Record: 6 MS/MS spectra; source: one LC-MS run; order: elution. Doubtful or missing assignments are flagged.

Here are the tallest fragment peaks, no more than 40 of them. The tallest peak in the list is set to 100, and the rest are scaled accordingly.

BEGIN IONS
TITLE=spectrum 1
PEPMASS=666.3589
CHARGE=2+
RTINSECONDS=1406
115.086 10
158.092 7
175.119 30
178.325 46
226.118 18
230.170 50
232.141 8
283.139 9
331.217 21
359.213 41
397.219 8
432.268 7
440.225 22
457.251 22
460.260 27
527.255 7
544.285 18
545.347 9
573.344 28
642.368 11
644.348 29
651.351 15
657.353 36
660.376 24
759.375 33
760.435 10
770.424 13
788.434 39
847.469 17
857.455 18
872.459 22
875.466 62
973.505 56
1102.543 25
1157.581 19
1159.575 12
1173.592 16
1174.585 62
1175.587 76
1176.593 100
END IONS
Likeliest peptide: [TMT6plex]-ETLSQSPQGR
Posterior probability: 0.99
Alternative assignments: none
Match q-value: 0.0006
Marked peaks: b6 (875.47), y9 (973.51), whole tag (230.17), b1 (359.21), b5 (788.43), prec-18^2 (657.35), y7 (759.38), y1 (175.12), b3 (573.34), b2 (460.26), b4 (660.38), y4 (457.25), y8 (872.46), y4-17 (440.23), a1 (331.22), internal-PQ (226.12), y5 (544.29), b6-18 (857.46), a6 (847.47), b5-18 (770.42), b4-18 (642.37), a5 (760.44), a3 (545.35), internal-PQG (283.14), y2 (232.14), a2 (432.27), y5-17 (527.26), y1-17 (158.09)

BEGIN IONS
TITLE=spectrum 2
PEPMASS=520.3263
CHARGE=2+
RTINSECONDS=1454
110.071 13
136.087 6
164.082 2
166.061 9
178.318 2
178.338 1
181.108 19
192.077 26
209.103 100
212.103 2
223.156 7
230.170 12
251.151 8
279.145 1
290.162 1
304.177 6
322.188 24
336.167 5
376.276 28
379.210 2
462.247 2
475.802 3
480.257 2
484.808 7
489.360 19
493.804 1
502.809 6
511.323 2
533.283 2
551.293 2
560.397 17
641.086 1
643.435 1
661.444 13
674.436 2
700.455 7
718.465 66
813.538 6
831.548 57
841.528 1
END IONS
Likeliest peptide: AHLGTALK[TMT6plex]
Posterior probability: 0.99
Alternative assignments: none
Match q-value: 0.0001
Marked peaks: b2 (209.10), y5 (718.47), y6 (831.55), y1 (376.28), b3 (322.19), y2 (489.36), a2 (181.11), y3 (560.40), imm. H (110.07), y4 (661.44), whole tag (230.17), internal-HL (251.15), y5-18 (700.46), y7^2 (484.81), internal-HL-28 (223.16), y6-18 (813.54), b3-18 (304.18), y7-18^2 (475.80), b5-18 (462.25), b4 (379.21), b6 (551.29), b5 (480.26), b6-18 (533.28), prec-18^2 (511.32), y4-18 (643.44)

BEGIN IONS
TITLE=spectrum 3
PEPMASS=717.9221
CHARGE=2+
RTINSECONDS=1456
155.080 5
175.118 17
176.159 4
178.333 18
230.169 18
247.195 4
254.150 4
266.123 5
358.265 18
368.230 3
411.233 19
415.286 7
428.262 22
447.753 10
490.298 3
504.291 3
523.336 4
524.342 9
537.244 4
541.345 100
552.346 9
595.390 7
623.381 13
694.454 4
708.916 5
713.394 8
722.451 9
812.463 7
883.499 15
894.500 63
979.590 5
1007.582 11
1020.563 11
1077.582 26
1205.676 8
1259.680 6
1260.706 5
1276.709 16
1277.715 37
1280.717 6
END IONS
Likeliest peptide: [TMT6plex]-KGHAVGDIPGVR
Posterior probability: 0.80
Alternative assignments: K[TMT6plex]GHAVGDIPGVR - 0.20
The doubt is over which residue is modified.
Marked peaks under the best match: y5 (541.35), b7 (894.50), y11 (1077.58), y4 (428.26), y4-17 (411.23), whole tag (230.17), b1 (358.27), y1 (175.12), y9 (883.50), b4 (623.38), b8 (1007.58), y10 (1020.56), b7^2 (447.75), b3 (552.35), b5 (722.45), y7 (713.39), b2 (415.29), y8 (812.46), a4 (595.39), prec-18^2 (708.92), internal-PG (155.08), internal-GHA (266.12), a8 (979.59), internal-PGV (254.15), a5 (694.45), b8^2 (504.29)

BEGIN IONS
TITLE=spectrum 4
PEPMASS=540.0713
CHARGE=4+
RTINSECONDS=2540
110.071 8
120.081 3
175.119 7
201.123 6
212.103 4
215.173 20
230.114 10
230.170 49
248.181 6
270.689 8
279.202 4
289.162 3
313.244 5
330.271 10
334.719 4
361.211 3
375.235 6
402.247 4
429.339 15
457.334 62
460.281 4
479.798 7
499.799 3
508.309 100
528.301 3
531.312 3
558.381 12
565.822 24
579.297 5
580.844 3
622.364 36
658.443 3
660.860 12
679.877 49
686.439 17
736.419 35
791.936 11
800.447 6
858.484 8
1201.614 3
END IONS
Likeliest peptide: K[TMT6plex]VTQLDLDGPK[TMT6plex]ELSR
Posterior probability: 0.99
Alternative assignments: none
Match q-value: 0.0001
Marked peaks: y7^2 (508.31), b2 (457.33), whole tag (230.17), y10^2 (679.88), y9^2 (622.36), y11^2 (736.42), y8^2 (565.82), b4 (686.44), a2 (429.34), b3 (558.38), y12-17^2 (791.94), a1 (330.27), internal-TQ (230.11), b3-18^2 (270.69), y6^2 (479.80), y1 (175.12), y3 (375.24), internal-VT (201.12), y12^2 (800.45), internal-TQ-18 (212.10), b4-18^2 (334.72), y7-17^2 (499.80), a4 (658.44)

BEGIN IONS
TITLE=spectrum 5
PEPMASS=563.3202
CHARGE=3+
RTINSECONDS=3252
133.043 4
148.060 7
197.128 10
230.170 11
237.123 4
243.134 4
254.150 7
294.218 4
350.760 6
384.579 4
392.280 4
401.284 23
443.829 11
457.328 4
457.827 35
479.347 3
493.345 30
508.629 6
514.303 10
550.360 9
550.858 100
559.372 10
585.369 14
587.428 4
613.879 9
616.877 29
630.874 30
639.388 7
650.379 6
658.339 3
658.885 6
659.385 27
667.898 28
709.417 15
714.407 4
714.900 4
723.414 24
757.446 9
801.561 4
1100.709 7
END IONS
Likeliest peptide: [TMT6plex]-K[TMT6plex]ITIADC[Carbamidomethyl]GQLE[Dehydrated]
Posterior probability: 0.65
Alternative assignments: none
Marked peaks: b6^2 (550.86), b4^2 (457.83), b7^2 (630.87), b5^2 (493.35), b8^2 (659.39), b9^2 (723.41), b3^2 (401.28), whole tag (230.17), b6 (1100.71), b8-18^2 (650.38), b2^2 (350.76), imm. C(cam) (133.04), y2 (243.13), b9-17^2 (714.90), b1 (587.43), b1^2 (294.22), b9-18^2 (714.41), b3-18^2 (392.28), b3 (801.56)

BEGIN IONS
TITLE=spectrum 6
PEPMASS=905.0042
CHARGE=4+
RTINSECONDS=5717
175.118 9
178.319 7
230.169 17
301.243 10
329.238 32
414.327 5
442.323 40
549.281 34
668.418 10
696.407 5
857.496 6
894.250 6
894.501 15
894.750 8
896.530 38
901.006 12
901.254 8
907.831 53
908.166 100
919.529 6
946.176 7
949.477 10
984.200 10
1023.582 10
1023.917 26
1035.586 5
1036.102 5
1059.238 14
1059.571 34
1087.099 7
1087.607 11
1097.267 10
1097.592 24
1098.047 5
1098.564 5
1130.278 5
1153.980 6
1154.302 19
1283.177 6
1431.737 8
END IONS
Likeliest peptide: [TMT6plex]-VIPELN[Deamidated]GK[TMT6plex]LTGMAFRVPTANVSVVDLTC[Carbamidomethyl]R
Posterior probability: 0.85
Alternative assignments: none
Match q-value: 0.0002
Marked peaks: y23^3 M+1 (908.17), y23^3 (907.83), b2 (442.32), b6 (896.53), y4 (549.28), y27^3 M+1 (1059.57), b1 (329.24), b25^3 M+1 (1023.92), whole tag (230.17), y27^3 (1059.24), a1 (301.24), b4 (668.42), y8 (949.48), b25^3 (1023.58), y1 (175.12), y13 (1431.74), y24^3 (946.18), a2 (414.33), b15^3 (696.41), b15-17^2 (1035.59)

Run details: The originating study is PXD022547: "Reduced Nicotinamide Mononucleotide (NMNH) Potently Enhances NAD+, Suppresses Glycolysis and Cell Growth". Taxon: Homo sapiens. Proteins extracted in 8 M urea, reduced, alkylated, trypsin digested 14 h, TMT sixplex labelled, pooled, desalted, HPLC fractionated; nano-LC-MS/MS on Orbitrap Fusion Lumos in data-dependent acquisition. Sample details: material: cultured cells. The sample was digested using trypsin. Spectra were recorded on Orbitrap Fusion Lumos using HCD fragmentation.